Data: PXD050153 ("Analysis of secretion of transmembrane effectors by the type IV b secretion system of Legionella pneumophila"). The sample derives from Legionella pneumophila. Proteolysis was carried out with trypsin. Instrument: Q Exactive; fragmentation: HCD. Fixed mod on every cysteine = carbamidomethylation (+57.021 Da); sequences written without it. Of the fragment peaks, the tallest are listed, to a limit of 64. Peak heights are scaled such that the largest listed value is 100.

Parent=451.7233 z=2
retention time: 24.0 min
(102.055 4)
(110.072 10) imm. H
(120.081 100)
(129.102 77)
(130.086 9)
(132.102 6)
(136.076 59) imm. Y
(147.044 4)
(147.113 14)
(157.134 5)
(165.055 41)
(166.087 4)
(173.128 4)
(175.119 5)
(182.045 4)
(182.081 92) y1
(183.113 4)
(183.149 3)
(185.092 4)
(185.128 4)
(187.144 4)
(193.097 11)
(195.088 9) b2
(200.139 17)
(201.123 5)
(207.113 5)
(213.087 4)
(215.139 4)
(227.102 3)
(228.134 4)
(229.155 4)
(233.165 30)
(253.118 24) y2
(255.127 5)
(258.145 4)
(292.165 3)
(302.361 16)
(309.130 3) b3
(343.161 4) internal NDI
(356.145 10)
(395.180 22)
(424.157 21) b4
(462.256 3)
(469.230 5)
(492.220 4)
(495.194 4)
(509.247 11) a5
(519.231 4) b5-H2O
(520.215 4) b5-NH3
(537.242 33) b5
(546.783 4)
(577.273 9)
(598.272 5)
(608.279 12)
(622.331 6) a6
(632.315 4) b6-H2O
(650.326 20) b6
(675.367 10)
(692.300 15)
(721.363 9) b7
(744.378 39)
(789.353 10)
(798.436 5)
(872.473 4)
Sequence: GHNDILAY, probability 99%
PTMs: none
Formula: C40H59N11O13
Mass error: +3.0 ppm
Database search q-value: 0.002
Order not shown by the fragments: G1-H2